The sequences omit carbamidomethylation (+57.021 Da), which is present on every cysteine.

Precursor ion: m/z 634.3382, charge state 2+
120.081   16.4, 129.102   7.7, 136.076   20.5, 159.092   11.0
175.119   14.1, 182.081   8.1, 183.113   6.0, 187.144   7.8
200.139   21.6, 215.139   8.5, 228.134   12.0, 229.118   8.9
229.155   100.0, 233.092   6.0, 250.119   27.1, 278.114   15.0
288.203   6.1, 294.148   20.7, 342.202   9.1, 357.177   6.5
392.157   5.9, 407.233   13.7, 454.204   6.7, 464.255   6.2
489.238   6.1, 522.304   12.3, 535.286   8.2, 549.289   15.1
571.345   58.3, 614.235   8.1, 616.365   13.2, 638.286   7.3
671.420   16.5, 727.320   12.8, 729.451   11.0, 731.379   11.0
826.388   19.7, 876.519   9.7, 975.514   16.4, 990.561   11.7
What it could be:
1. NYNFIAAVVEK, 90%
Chemical formula: C59H90N14O17; Calculated mass: 1266.6608 Da; Explained intensity: 23%; Backbone bonds with an ion: 4 of 10; Protein: Serine protease HTRA4 (HTRA4, P83105); Species: Homo sapiens; Observed mass: 1266.662 Da; Stretches of unproven order: N1-Y2, A6-K11
Ions assigned: a(2) at 250.119; imm. Y at 136.076; imm. F at 120.081; b(2) at 278.114; y(6) at 616.365; y(9) at 990.561; y(7) at 729.451; y(8) at 876.519; y(1)-H2O at 129.102; b(3) at 392.157

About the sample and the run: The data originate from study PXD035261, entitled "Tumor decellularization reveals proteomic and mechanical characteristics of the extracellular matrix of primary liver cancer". The sample was sourced from Homo sapiens. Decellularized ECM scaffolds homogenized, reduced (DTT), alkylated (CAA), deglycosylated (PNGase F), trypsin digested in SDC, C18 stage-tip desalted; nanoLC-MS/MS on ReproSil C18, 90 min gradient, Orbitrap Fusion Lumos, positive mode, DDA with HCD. Enzymatic digestion was performed using trypsin. Tandem mass spectra were obtained on Orbitrap Fusion Lumos by means of HCD fragmentation.